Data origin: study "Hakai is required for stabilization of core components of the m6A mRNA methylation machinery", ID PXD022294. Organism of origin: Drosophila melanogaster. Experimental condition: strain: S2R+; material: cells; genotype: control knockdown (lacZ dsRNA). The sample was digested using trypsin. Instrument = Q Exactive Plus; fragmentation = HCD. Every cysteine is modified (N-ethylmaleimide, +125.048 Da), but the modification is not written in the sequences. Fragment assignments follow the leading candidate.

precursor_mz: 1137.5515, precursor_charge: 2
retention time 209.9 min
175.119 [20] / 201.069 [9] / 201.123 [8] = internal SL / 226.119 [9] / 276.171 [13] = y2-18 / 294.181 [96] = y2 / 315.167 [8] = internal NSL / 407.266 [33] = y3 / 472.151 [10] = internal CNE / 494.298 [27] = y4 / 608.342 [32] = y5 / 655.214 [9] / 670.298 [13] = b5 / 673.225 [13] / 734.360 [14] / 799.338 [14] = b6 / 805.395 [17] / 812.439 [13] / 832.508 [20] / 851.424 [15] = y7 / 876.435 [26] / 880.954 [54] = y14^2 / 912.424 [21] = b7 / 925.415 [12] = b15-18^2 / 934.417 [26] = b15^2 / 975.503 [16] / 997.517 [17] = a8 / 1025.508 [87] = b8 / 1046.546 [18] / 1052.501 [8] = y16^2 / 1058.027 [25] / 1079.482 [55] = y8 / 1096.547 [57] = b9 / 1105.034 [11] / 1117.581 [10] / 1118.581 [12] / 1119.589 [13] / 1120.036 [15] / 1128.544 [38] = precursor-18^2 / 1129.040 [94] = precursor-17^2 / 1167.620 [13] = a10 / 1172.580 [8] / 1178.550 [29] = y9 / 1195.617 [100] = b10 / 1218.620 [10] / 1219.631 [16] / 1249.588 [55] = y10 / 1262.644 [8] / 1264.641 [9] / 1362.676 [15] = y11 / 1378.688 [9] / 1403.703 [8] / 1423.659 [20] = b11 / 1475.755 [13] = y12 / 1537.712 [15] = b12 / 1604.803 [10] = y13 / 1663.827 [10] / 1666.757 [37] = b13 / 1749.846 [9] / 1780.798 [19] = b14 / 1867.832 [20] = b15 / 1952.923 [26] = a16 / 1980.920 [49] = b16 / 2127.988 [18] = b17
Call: GLCDRELIAVCNENSLFK, high
Mods: only the fixed ones | Theoretical neutral mass: 2273.0820 Da | Error: +2.8 ppm | Share of listed intensity explained: 77% | Bond coverage: 15 of 17 | Source protein: Clathrin heavy chain (Chc, P29742) | Organism: Drosophila melanogaster